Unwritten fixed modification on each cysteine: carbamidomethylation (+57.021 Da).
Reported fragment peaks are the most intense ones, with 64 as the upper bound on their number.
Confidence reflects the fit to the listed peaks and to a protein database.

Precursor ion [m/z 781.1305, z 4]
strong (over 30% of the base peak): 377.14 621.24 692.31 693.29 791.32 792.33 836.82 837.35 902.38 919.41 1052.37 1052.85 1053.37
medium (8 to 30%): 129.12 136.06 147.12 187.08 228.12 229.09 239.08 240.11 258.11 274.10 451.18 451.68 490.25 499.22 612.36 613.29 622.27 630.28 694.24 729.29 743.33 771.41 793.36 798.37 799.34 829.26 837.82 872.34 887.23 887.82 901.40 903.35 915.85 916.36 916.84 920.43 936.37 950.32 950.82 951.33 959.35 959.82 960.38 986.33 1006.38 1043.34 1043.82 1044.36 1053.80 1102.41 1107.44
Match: KQEIIGEYQTHETDTGSADVQVAMLTEK
Assignment confidence: firm
Share of listed intensity explained: 56% | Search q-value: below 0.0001 | From protein: Small ribosomal subunit protein uS15 (rpsO, Q11A13) | Protein positions: 8-35 | Organism: Trichodesmium erythraeum | Observed mass: 3120.493 Da | Order not fixed by the main ion series: K1-I4, G6-E7, Y8-D14, G16-S17, A18-D19, T26-E27
Matched peaks: 129.12 (b2^2+ or y1-H2O), 136.06 (Imm-Y), 147.12 (y1), 239.08 (b2-H2O), 240.11 (b2-NH3), 258.11 (y2-H2O), 377.14 (y3), 490.25 (y4), 499.22 (b4), 612.36 (b5), 621.24 (y5), 622.27 (y5 M+1), 692.31 (y6), 693.29 (y6 M+1), 791.32 (y7), 792.33 (y7 M+1), 798.37 (b7), 799.34 (b7 M+1), 836.82 (b14^2+), 887.82 (b15^2+), 901.40 (y8-H2O), 902.38 (y8-NH3), 903.35 (y8-NH3 M+1), 915.85 (b16^2+ or b25^3+), 919.41 (y8), 920.43 (y8 M+1), 959.35 (b17^2+), 1052.85 (b19^2+), 1102.41 (b20^2+)

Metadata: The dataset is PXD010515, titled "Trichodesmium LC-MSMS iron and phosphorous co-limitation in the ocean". Sample source (organism): Trichodesmium erythraeum IMS101. Sample conditions: strain: IMS101. Digestion of the proteins employed trypsin. MS instrument: Orbitrap Fusion. Fragment tolerance: 0.5 m/z.